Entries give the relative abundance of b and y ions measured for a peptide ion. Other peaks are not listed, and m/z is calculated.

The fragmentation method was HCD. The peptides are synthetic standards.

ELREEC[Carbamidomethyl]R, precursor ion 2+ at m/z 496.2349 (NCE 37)
Peak: 175.119 / 67 <y(1)>
Peak: 335.150 / 48 <y(2)>
Peak: 375.172 / 8 <y(5)++>
Peak: 431.714 / 100 <y(6)++>
Peak: 464.192 / 9 <y(3)>
Peak: 593.235 / 30 <y(4)>
Peak: 657.320 / 22 <b(5)>

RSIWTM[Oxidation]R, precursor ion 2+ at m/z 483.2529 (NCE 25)
Peak: 175.119 / 94 <y(1)>
Peak: 244.140 / 7 <b(2)>
Peak: 357.224 / 22 <b(3)>
Peak: 543.304 / 57 <b(4)>
Peak: 609.281 / 13 <y(4)>
Peak: 644.352 / 60 <b(5)>
Peak: 722.365 / 14 <y(5)>
Peak: 791.387 / 96 <b(6)>
Peak: 809.397 / 100 <y(6)>

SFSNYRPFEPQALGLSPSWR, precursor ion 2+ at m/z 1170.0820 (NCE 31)
Peak: 175.119 / 43 <y(1)>
Peak: 235.108 / 7 <b(2)>
Peak: 322.140 / 5 <b(3)>
Peak: 361.198 / 9 <y(2)>
Peak: 436.183 / 3 <b(4)>
Peak: 545.283 / 29 <y(4)>
Peak: 599.246 / 7 <b(5)>
Peak: 632.315 / 15 <y(5)>
Peak: 677.315 / 3 <b(11)++>
Peak: 712.833 / 5 <b(12)++>
Peak: 755.347 / 53 <b(6)>
Peak: 792.912 / 5 <y(14)++>
Peak: 797.886 / 3 <b(14)++>
Peak: 802.421 / 20 <y(7)>
Peak: 870.963 / 7 <y(15)++>
Peak: 915.505 / 7 <y(8)>
Peak: 952.494 / 10 <y(16)++>
Peak: 986.542 / 7 <y(9)>
Peak: 999.468 / 4 <b(8)>
Peak: 1053.032 / 5 <y(18)++>
Peak: 1128.511 / 77 <b(9)>
Peak: 1211.653 / 100 <y(11)>
Peak: 1340.696 / 7 <y(12)>
Peak: 1353.622 / 6 <b(11)>
Peak: 1537.743 / 10 <b(13)>
Peak: 1584.817 / 67 <y(14)>
Peak: 1707.849 / 10 <b(15)>
Peak: 1794.881 / 13 <b(16)>

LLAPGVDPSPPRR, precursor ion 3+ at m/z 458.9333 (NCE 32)
Peak: 175.119 / 9 <y(1)>
Peak: 227.175 / 32 <b(2)>
Peak: 263.166 / 8 <y(4)++>
Peak: 298.213 / 3 <b(3)>
Peak: 306.682 / 2 <y(5)++>
Peak: 355.209 / 100 <y(6)++>
Peak: 412.722 / 3 <y(7)++>
Peak: 428.273 / 1 <y(3)>
Peak: 462.257 / 3 <y(8)++>
Peak: 490.767 / 18 <y(9)++>
Peak: 525.326 / 4 <y(4)>
Peak: 539.294 / 47 <y(10)++>
Peak: 574.812 / 27 <y(11)++>
Peak: 612.358 / 1 <y(5)>
Peak: 631.354 / 5 <y(12)++>
Peak: 709.410 / 24 <y(6)>
Peak: 824.437 / 2 <y(7)>
Peak: 980.527 / 1 <y(9)>

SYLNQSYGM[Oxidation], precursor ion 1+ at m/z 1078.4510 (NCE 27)
Peak: 166.053 / 33 <y(1)>
Peak: 223.075 / 82 <y(2)>
Peak: 251.103 / 62 <b(2)>
Peak: 364.187 / 55 <b(3)>
Peak: 386.138 / 79 <y(3)>
Peak: 473.170 / 68 <y(4)>
Peak: 478.230 / 62 <b(4)>
Peak: 601.229 / 44 <y(5)>
Peak: 606.288 / 100 <b(5)>
Peak: 693.320 / 56 <b(6)>
Peak: 715.272 / 55 <y(6)>
Peak: 828.356 / 38 <y(7)>
Peak: 856.384 / 32 <b(7)>
Peak: 913.405 / 18 <b(8)>

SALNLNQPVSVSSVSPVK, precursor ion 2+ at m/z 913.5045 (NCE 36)
Peak: 147.113 / 18 <y(1)>
Peak: 159.076 / 26 <b(2)>
Peak: 246.181 / 7 <y(2)>
Peak: 272.160 / 29 <b(3)>
Peak: 343.234 / 47 <y(3)>
Peak: 386.203 / 26 <b(4)>
Peak: 430.266 / 57 <y(4)>
Peak: 499.287 / 18 <b(5)>
Peak: 529.334 / 9 <y(5)>
Peak: 613.330 / 4 <b(6)>
Peak: 616.366 / 17 <y(6)>
Peak: 703.398 / 42 <y(7)>
Peak: 741.389 / 6 <b(7)>
Peak: 802.467 / 15 <y(8)>
Peak: 889.499 / 34 <y(9)>
Peak: 988.567 / 9 <y(10)>
Peak: 1085.620 / 100 <y(11)>
Peak: 1213.679 / 11 <y(12)>
Peak: 1327.722 / 14 <y(13)>
Peak: 1440.806 / 4 <y(14)>

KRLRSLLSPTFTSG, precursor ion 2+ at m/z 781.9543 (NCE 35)
Peak: 163.071 / 58 <y(2)>
Peak: 264.119 / 46 <y(3)>
Peak: 285.203 / 29 <b(2)>
Peak: 411.187 / 23 <y(4)>
Peak: 434.298 / 24 <b(7)++>
Peak: 477.814 / 41 <b(8)++>
Peak: 526.340 / 16 <b(9)++>
Peak: 576.864 / 100 <b(10)++>
Peak: 609.288 / 76 <y(6)>
Peak: 650.398 / 91 <b(11)++>
Peak: 696.320 / 23 <y(7)>
Peak: 700.922 / 31 <b(12)++>
Peak: 717.907 / 45 <y(13)++>
Peak: 744.438 / 20 <b(13)++>
Peak: 754.505 / 13 <b(6)>
Peak: 809.404 / 14 <y(8)>
Peak: 867.589 / 21 <b(7)>
Peak: 1152.721 / 15 <b(10)>
Peak: 1165.621 / 10 <y(11)>
Peak: 1278.705 / 30 <y(12)>

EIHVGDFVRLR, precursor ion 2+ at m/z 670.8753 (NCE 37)
Peak: 175.119 / 40 <y(1)>
Peak: 243.134 / 2 <b(2)>
Peak: 288.203 / 11 <y(2)>
Peak: 345.724 / 9 <y(5)++>
Peak: 380.193 / 100 <b(3)>
Peak: 444.304 / 3 <y(3)>
Peak: 479.261 / 10 <b(4)>
Peak: 481.283 / 10 <y(8)++>
Peak: 536.283 / 7 <b(5)>
Peak: 549.812 / 69 <y(9)++>
Peak: 606.354 / 24 <y(10)++>
Peak: 651.310 / 9 <b(6)>
Peak: 690.441 / 39 <y(5)>
Peak: 805.468 / 15 <y(6)>
Peak: 862.489 / 41 <y(7)>
Peak: 961.558 / 26 <y(8)>
Peak: 1053.548 / 7 <b(9)>
Peak: 1098.617 / 6 <y(9)>
Peak: 1166.632 / 3 <b(10)>

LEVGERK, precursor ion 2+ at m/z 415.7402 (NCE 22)
Peak: 147.113 / 4 <y(1)>
Peak: 243.134 / 69 <b(2)>
Peak: 294.677 / 29 <y(5)++>
Peak: 303.214 / 9 <y(2)>
Peak: 342.202 / 5 <b(3)>
Peak: 359.198 / 12 <y(6)++>
Peak: 489.278 / 39 <y(4)>
Peak: 588.346 / 100 <y(5)>
Peak: 717.389 / 18 <y(6)>

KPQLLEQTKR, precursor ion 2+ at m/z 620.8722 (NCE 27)
Peak: 175.119 / 22 <y(1)>
Peak: 226.155 / 17 <b(2)>
Peak: 354.214 / 5 <b(3)>
Peak: 508.298 / 9 <y(8)++>
Peak: 532.320 / 10 <y(4)>
Peak: 556.825 / 100 <y(9)++>
Peak: 580.382 / 5 <b(5)>
Peak: 661.363 / 10 <y(5)>
Peak: 709.424 / 7 <b(6)>
Peak: 774.447 / 15 <y(6)>
Peak: 887.531 / 17 <y(7)>
Peak: 938.531 / 4 <b(8)>
Peak: 1015.589 / 20 <y(8)>
Peak: 1066.625 / 11 <b(9)>
Peak: 1112.642 / 20 <y(9)>

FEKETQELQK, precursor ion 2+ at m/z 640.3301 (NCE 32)
Peak: 147.113 / 33 <y(1)>
Peak: 275.171 / 22 <y(2)>
Peak: 277.118 / 30 <b(2)>
Peak: 382.185 / 1 <b(6)++>
Peak: 388.255 / 19 <y(3)>
Peak: 405.213 / 7 <b(3)>
Peak: 446.706 / 5 <b(7)++>
Peak: 502.275 / 100 <y(8)++>
Peak: 503.248 / 3 <b(8)++>
Peak: 517.298 / 12 <y(4)>
Peak: 534.256 / 22 <b(4)>
Peak: 566.796 / 20 <y(9)++>
Peak: 635.304 / 5 <b(5)>
Peak: 645.357 / 12 <y(5)>
Peak: 746.404 / 52 <y(6)>
Peak: 763.362 / 4 <b(6)>
Peak: 875.447 / 65 <y(7)>
Peak: 892.405 / 12 <b(7)>
Peak: 1003.542 / 47 <y(8)>
Peak: 1005.489 / 9 <b(8)>
Peak: 1132.584 / 5 <y(9)>
Peak: 1133.547 / 7 <b(9)>

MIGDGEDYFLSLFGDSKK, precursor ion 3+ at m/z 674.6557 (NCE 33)
Peak: 147.113 / 38 <y(1)>
Peak: 245.132 / 28 <b(2)>
Peak: 275.208 / 9 <y(2)>
Peak: 302.153 / 8 <b(3)>
Peak: 341.182 / 3 <y(6)++>
Peak: 362.240 / 24 <y(3)>
Peak: 441.240 / 7 <y(8)++>
Peak: 477.267 / 7 <y(4)>
Peak: 534.288 / 51 <y(5)>
Peak: 571.316 / 6 <y(10)++>
Peak: 652.848 / 11 <y(11)++>
Peak: 681.357 / 77 <y(6)>
Peak: 710.361 / 8 <y(12)++>
Peak: 718.271 / 5 <b(7)>
Peak: 794.441 / 28 <y(7)>
Peak: 803.393 / 24 <y(14)++>
Peak: 860.907 / 8 <y(15)++>
Peak: 881.473 / 100 <y(8)>
Peak: 889.418 / 85 <y(16)++>
Peak: 945.960 / 18 <y(17)++>
Peak: 994.557 / 50 <y(9)>
Peak: 1028.403 / 8 <b(9)>
Peak: 1141.625 / 38 <y(10)>
Peak: 1228.519 / 4 <b(11)>
Peak: 1304.688 / 12 <y(11)>
Peak: 1419.715 / 9 <y(12)>

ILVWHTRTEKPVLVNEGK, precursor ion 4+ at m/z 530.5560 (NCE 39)
Peak: 147.113 / 66 <y(1)>
Peak: 204.134 / 81 <y(2)>
Peak: 227.175 / 72 <b(2)>
Peak: 326.244 / 5 <b(3)>
Peak: 333.177 / 18 <y(3)>
Peak: 428.250 / 29 <y(8)++>
Peak: 447.220 / 73 <y(4)>
Peak: 536.634 / 21 <y(14)+++>
Peak: 546.288 / 65 <y(5)>
Peak: 568.814 / 11 <b(9)++>
Peak: 598.660 / 24 <y(15)+++>
Peak: 631.683 / 11 <y(16)+++>
Peak: 659.372 / 100 <y(6)>
Peak: 669.378 / 15 <y(17)+++>
Peak: 730.922 / 5 <b(12)++>
Peak: 735.917 / 26 <y(13)++>
Peak: 758.441 / 29 <y(7)>
Peak: 804.447 / 64 <y(14)++>
Peak: 855.493 / 46 <y(8)>
Peak: 897.487 / 26 <y(15)++>
Peak: 983.588 / 8 <y(9)>